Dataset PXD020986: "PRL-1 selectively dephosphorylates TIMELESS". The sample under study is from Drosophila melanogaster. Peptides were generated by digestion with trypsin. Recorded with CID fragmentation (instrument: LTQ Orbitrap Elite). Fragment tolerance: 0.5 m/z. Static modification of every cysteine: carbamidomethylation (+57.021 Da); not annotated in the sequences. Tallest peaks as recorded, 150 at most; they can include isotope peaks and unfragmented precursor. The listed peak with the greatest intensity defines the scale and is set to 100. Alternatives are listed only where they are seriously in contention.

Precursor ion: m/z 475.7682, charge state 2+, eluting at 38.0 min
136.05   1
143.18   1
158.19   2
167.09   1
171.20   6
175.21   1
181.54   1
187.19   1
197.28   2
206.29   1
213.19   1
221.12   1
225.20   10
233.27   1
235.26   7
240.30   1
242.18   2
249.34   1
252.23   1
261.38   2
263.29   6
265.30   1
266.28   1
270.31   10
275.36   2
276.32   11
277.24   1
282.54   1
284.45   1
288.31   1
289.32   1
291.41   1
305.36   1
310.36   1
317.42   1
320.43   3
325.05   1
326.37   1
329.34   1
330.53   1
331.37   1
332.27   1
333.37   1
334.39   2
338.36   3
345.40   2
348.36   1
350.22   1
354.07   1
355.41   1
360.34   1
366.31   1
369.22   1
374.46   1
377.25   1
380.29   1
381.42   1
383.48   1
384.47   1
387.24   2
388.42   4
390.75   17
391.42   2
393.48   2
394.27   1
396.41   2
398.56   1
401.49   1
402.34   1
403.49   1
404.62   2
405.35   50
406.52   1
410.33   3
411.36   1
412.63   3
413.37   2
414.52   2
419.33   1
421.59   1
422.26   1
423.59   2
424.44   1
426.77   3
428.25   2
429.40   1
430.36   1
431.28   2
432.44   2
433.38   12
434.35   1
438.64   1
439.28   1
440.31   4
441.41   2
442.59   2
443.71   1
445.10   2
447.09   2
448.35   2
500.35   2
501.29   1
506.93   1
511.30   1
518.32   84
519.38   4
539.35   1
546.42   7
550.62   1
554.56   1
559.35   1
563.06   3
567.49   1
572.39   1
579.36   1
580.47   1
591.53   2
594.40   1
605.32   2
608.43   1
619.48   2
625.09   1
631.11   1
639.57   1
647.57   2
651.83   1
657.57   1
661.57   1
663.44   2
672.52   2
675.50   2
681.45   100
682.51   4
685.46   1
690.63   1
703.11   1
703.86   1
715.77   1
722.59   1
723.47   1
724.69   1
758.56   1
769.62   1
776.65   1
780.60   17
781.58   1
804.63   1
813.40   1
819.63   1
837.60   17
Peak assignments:
171.20  b2
270.31  b3
276.32  y2
390.75  y6++
405.35  y3
406.52  y3 isotope
410.33  y7-H2O++
433.38  b4
434.35  b4 isotope
518.32  y4
519.38  y4 isotope
546.42  b5
675.50  b6
681.45  y5
682.51  y5 isotope
780.60  y6
781.58  y6 isotope
837.60  y7
Sequences that fit:
1) LGVYIETR, 0.99
Elemental formula: C43H71N11O13; Calculated monoisotopic mass: 949.5233 Da; Matched intensity: 65%; Cleavages seen: 6 of 7; Residues the ladder does not order: T7-R8